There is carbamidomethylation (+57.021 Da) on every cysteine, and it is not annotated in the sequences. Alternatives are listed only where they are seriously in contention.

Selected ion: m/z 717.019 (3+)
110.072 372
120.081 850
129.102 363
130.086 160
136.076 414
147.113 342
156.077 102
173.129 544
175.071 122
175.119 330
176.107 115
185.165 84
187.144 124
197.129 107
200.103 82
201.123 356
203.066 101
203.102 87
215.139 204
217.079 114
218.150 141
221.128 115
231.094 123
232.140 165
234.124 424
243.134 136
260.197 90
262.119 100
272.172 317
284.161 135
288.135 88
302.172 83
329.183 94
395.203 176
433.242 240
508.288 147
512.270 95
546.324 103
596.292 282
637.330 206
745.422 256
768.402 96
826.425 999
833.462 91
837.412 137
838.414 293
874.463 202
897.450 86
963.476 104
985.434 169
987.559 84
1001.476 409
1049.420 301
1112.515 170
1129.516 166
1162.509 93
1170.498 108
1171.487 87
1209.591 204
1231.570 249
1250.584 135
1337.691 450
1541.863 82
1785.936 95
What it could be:
- TN(+0.98)M(+15.99)EDDRVAILEAQLSQAK	very strong, 98%
PTMs: deamidation on N2 and oxidation on M3 | Chemical formula: C88H149N25O35S | Calculated monoisotopic mass: 2148.0369 Da | Intensity explained: 22% | Backbone bonds with an ion: 11 of 18 | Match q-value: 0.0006
Identified fragments:
110.072 372 unknown
120.081 850 unknown
129.102 363 y1-H2O
130.086 160 y1-NH3
136.076 414 unknown
147.113 342 y1
156.077 102 unknown
173.129 544 unknown
175.071 122 unknown
175.119 330 unknown
176.107 115 unknown
185.165 84 unknown
187.144 124 unknown
197.129 107 unknown
200.103 82 unknown
201.123 356 y2-NH3
203.066 101 unknown
203.102 87 unknown
215.139 204 unknown
217.079 114 b2
218.150 141 y2
221.128 115 unknown
231.094 123 unknown
232.140 165 unknown
234.124 424 unknown
243.134 136 unknown
260.197 90 unknown
262.119 100 unknown
272.172 317 unknown
284.161 135 unknown
288.135 88 unknown
302.172 83 unknown
329.183 94 y3-NH3
395.203 176 unknown
433.242 240 y4
508.288 147 unknown
512.270 95 unknown
546.324 103 y5
596.292 282 unknown
637.330 206 unknown
745.422 256 y7
768.402 96 unknown
826.425 999 unknown
833.462 91 unknown
837.412 137 unknown
838.414 293 unknown
874.463 202 y8
897.450 86 unknown
963.476 104 unknown
985.434 169 unknown
987.559 84 unknown
1001.476 409 unknown
1049.420 301 b9
1112.515 170 unknown
1129.516 166 unknown
1162.509 93 b10
1170.498 108 unknown
1171.487 87 unknown
1209.591 204 unknown
1231.570 249 unknown
1250.584 135 unknown
1337.691 450 unknown
1541.863 82 y14
1785.936 95 y16

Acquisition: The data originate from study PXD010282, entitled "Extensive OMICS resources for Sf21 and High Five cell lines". The study's record names Spodoptera frugiperda and Trichoplusia ni. Conditions of this sample: strain: Sf21; material: cells; extract: tryptic peptides, high pH reversed-phase prefractionated; method: MaxQuant Andromeda peak list, HCD FTMS. Protease used: trypsin. Peaks come from MaxQuant's processed lists, in which most multiply charged fragments are given as 1+.